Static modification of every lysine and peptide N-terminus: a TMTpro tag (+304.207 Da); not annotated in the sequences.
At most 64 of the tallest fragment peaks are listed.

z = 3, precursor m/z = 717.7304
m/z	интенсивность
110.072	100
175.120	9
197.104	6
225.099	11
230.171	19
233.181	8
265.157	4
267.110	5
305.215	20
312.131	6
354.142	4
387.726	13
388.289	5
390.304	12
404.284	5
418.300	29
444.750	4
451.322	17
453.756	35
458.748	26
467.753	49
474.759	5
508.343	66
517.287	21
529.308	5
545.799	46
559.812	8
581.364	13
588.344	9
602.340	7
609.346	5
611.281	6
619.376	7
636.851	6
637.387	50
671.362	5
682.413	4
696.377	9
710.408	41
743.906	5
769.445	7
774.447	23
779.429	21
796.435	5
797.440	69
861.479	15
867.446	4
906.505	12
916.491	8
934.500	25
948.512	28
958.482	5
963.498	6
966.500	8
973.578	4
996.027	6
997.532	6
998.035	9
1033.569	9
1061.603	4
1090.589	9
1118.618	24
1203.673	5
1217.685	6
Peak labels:
- 451.322: y1 +K
- 508.343: y2 +G
- 637.387: y3 +E
- 774.447: y4 +H
- 387.726: y4++
- 861.479: y5 +S
- 948.512: y6 +S
- 474.759: y6++
- 1061.603: y7 +I
- 1118.618: y8 +G
- 559.812: y8++
- 1217.685: y9 +V
- 609.346: y9++
- 867.446: y13++
- 418.300: b1 +I
- 581.364: b2 +Y
- 710.408: b3 +E
- 797.440: b4 +S
- 934.500: b5 +H
- 467.753: b5++
- 1033.569: b6 +V
- 517.287: b6++
- 1090.589: b7 +G
- 545.799: b7++
- 1203.673: b8 +I
- 602.340: b8++
- 619.376: y3-H2O
- 779.429: b4-H2O
- 916.491: b5-H2O
- 458.748: b5-H2O++
- 636.851: b9-H2O++
- 390.304: a1
- 682.413: a3
- 769.445: a4
- 906.505: a5
- 197.104: int SH-CO
- 225.099: int SH
- 267.110: int HE
- 312.131: int SSH
- 354.142: int ESH
- 110.072: immonium H
- 305.215: whole tag
First choice: IYESHVGISSHEGK
Probability correct: 99%
Theoretical neutral mass: 2150.1617 Da
Precursor error: +3.6 ppm
Intensity explained: 83%
Precursor neutral mass: 2150.169 Da

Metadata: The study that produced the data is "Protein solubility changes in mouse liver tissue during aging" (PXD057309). The specimen is from Mus musculus. Sample details: run type: fraction series; material: liver; fraction: 40. Digestion: trypsin. Mass spectrometer Orbitrap Exploris 480, fragmentation HCD.